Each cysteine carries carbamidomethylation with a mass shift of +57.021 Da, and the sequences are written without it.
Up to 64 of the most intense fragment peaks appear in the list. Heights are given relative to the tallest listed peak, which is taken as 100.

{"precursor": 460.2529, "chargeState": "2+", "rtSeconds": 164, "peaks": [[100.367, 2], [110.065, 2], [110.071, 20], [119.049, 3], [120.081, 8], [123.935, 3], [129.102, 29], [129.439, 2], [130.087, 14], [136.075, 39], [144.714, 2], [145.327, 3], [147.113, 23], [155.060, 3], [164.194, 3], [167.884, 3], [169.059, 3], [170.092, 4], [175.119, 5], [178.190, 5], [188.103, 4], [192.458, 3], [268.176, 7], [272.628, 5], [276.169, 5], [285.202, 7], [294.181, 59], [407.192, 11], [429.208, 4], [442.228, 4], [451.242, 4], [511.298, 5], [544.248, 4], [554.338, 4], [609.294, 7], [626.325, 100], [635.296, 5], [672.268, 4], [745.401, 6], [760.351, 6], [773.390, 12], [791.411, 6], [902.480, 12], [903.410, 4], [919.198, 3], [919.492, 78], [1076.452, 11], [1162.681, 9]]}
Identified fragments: [(147.113, "y_1"), (294.181, "y_2"), (635.296, "y_5"), (791.411, "y_6"), (285.202, "b_2"), (511.298, "b_4"), (626.325, "b_5"), (773.390, "b_6"), (129.102, "y_1-H2O"), (130.087, "y_1-NH3"), (276.169, "y_2-H2O"), (268.176, "b_2-NH3"), (609.294, "b_5-NH3"), (745.401, "a_6"), (451.242, "precursor-H2O++"), (919.492, "precursor"), (120.081, "imm(F)")]
Assignment: KRPEDFK - 99%
PTMs: none
Chemical formula: C41H66N12O12
Precursor mass error: -1.2 ppm
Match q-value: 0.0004

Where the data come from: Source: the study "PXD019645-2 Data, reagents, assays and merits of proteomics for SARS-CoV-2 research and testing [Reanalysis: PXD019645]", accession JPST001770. Protease used: trypsin. Mass spectrometer: Orbitrap Fusion Lumos.